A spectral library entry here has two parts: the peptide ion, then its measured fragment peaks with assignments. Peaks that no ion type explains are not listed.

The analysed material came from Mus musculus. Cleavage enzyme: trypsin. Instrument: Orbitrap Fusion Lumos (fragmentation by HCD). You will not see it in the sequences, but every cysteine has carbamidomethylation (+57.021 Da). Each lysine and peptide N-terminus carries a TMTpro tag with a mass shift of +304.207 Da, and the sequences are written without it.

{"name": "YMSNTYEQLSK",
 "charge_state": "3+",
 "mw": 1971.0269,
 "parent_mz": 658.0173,
 "mz_array": [101.071, 102.055, 136.076, 237.123, 240.098, 258.109, 265.118, 293.113, 305.214, 381.246, 451.320, 468.278, 538.352, 599.318, 651.437, 668.339, 686.351, 762.467, 772.398, 779.498, 800.394, 883.431, 901.441, 908.540, 1064.504, 1193.548],
 "intensity_array": [7, 3, 62, 6, 12, 7, 7, 10, 11, 7, 46, 22, 100, 24, 28, 6, 17, 10, 5, 10, 31, 30, 50, 8, 10, 14],
 "assignment": ["Q immonium", "E immonium", "Y immonium", "internal-TY-CO", "internal-EQ-H2O", "internal-EQ", "internal-TY", "internal-YE", "intact tag", "y(4)-H2O++", "y(1)", "b(1)", "y(2)", "b(2)", "y(3)", "b(3)-H2O", "b(3)", "y(4)-NH3", "a(4)", "y(4)", "b(4)", "b(5)-H2O", "b(5)", "y(5)", "b(6)", "b(7)"]}
How sure: 99%

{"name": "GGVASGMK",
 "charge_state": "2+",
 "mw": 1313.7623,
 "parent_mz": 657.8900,
 "mz_array": [305.215, 362.239, 419.258, 451.321, 490.332, 518.327, 582.364, 589.363, 639.384, 648.886, 676.396, 726.414, 733.418, 797.454, 836.461, 864.458, 953.541],
 "intensity_array": [56, 18, 43, 100, 35, 65, 25, 81, 58, 37, 63, 76, 47, 88, 16, 49, 25],
 "assignment": ["intact tag", "b(1)", "b(2)", "y(1)", "a(3)", "b(3)", "y(2)", "b(4)", "y(3)", "parent-H2O++", "b(5)", "y(4)", "b(6)", "y(5)", "a(7)", "b(7)", "y(7)"]}
How sure: 99%

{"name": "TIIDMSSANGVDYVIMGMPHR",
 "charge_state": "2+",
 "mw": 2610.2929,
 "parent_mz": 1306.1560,
 "mz_array": [175.119, 235.119, 305.215, 378.269, 392.205, 406.263, 409.231, 491.353, 501.337, 519.347, 540.272, 597.294, 632.430, 728.335, 747.459, 841.419, 878.501, 965.529, 1052.559, 1103.548, 1104.552, 1218.571, 1237.649, 1508.764],
 "intensity_array": [38, 26, 25, 20, 39, 100, 41, 20, 12, 78, 12, 21, 35, 26, 91, 15, 18, 15, 14, 71, 75, 16, 11, 16],
 "assignment": ["y(1)", "internal-PH", "intact tag", "a(1)", "y(3)-NH3", "b(1)", "y(3)", "a(2)", "b(2)-H2O", "b(2)", "y(4)", "y(5)", "b(3)", "y(6)", "b(4)", "y(7)", "b(5)", "b(6)", "b(7)", "y(9)", "y(9) 13C", "y(10)", "b(9)", "b(12)"]}
How sure: 99%

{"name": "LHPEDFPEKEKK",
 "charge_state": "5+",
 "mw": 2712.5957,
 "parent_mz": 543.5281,
 "mz_array": [110.071, 120.081, 199.108, 227.103, 278.183, 305.215, 342.130, 390.304, 391.231, 418.299, 442.315, 448.744, 451.321, 482.328, 489.199, 506.837, 525.342, 527.363, 555.358, 557.693, 606.716, 645.058, 688.073, 720.423, 896.481],
 "intensity_array": [36, 4, 19, 16, 13, 20, 42, 23, 9, 100, 6, 28, 14, 5, 7, 7, 4, 37, 88, 50, 20, 19, 15, 16, 9],
 "assignment": ["H immonium", "F immonium", "internal-PE-CO", "internal-PE", "b(2)++", "intact tag", "internal-PED", "a(1)", "b(4)++", "b(1)", "y(2)++", "b(5)++", "y(1)", "y(4)+++", "internal-PEDF", "y(3)++", "y(5)+++", "a(2)", "b(2)", "y(6)+++", "y(7)+++", "y(8)+++", "y(9)+++", "y(10)+++", "b(5)"]}
How sure: 99%